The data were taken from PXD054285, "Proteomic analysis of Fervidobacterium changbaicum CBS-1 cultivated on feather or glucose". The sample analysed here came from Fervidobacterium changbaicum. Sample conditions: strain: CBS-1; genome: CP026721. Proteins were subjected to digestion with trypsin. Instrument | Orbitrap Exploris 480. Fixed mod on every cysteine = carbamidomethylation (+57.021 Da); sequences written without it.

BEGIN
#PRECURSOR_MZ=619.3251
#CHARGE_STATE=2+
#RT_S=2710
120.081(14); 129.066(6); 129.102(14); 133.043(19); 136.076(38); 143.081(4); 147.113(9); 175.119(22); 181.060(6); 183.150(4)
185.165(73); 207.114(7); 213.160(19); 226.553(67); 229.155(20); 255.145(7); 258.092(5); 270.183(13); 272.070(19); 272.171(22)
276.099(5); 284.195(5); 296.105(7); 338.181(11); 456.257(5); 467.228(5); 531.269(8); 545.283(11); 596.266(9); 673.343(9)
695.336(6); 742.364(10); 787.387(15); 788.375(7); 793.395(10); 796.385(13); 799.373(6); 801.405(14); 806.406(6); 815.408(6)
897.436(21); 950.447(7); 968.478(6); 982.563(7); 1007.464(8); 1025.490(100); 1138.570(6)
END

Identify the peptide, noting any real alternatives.
VIGATTVEEYR
Assignment confidence: very strong

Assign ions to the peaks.
129.07 is internal GA, 136.08 is immonium Y, 175.12 is y1, 185.17 is a2, 213.16 is b2, 270.18 is b3, 338.18 is y2, 467.23 is y3, 596.27 is y4, 695.34 is y5, 796.39 is y6, 897.44 is y7, 950.45 is y8-H2O, 968.48 is y8, 1007.46 is y9-H2O, 1025.49 is y9, 1138.57 is y10

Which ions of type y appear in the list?
y1, y2, y3, y4, y5, y6, y7, y8, y9 and y10.

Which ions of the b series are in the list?
b2 and b3.

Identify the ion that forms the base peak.
The signal at m/z 1025.490 is annotated y9: the last 9 residues (GATTVEEYR), charge 1+.